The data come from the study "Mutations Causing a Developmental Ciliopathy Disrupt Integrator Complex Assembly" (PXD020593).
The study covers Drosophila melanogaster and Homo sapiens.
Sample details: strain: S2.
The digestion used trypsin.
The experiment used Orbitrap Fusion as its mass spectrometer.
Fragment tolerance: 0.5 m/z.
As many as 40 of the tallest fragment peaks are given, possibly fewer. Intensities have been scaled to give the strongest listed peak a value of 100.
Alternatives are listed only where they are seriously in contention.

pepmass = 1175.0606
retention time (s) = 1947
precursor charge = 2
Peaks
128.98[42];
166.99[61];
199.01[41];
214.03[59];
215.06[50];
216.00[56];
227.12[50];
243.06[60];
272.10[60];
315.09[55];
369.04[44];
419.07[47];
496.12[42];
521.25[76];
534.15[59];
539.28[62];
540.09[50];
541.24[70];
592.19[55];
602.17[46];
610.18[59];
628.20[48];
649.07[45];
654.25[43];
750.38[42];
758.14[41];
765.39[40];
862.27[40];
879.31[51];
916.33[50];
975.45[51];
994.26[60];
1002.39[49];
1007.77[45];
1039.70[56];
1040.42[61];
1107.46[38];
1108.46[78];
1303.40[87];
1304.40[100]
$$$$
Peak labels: 1303.40 [y13], 539.28 [b5-H2O], 243.06 [b2], 994.26 [y10], 610.18 [b6-H2O], 534.15 [y6], 879.31 [y9], 916.33 [b9-NH3], 628.20 [b6], 419.07 [y5], 649.07 [y7], 128.98 [y1-H2O], 862.27 [b8], 1107.46 [y11]
Putative IDs: {"EIVNTAFSALPVLDDDDDSGGAK": 0.90}
Mods: none
Theoretical neutral mass: 2348.1020 Da
Matched intensity: 34%
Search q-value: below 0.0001
Protein match: Mediator of RNA polymerase II transcription subunit 7 (MED7, Q9GYV9)
Position in protein: 164-186
Protein's organism: Drosophila melanogaster